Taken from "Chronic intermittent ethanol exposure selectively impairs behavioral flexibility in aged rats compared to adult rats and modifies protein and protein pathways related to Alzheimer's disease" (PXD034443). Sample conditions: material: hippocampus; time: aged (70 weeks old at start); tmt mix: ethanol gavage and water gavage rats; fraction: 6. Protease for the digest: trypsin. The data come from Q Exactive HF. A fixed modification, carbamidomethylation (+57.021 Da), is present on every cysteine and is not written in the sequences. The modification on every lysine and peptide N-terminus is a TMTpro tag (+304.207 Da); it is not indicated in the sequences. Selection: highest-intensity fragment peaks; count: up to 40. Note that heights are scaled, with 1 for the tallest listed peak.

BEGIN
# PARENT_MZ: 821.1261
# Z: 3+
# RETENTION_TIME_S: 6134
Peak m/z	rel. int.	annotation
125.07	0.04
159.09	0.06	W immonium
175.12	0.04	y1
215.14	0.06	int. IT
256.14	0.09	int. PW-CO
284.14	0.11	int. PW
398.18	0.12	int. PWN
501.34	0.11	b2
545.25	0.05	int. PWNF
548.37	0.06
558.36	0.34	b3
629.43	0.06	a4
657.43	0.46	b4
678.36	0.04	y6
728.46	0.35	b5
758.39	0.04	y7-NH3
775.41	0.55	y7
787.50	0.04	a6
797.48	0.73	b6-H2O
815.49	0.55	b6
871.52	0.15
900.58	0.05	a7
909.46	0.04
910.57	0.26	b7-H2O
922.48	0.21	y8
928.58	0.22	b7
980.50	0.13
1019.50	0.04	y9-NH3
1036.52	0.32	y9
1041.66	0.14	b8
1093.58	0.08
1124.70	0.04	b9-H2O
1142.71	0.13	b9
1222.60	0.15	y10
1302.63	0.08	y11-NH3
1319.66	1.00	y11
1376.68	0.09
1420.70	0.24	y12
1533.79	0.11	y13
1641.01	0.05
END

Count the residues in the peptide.
A total of 20 residues.

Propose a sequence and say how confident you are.
PVGVASIITPWNFPSAMITR - 99%

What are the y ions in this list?
y1, y6, y7, y8, y9, y10, y11, y12 and y13.

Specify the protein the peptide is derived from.
Succinate-semialdehyde dehydrogenase, mitochondrial (Aldh5a1, P51650), residues 182 to 201.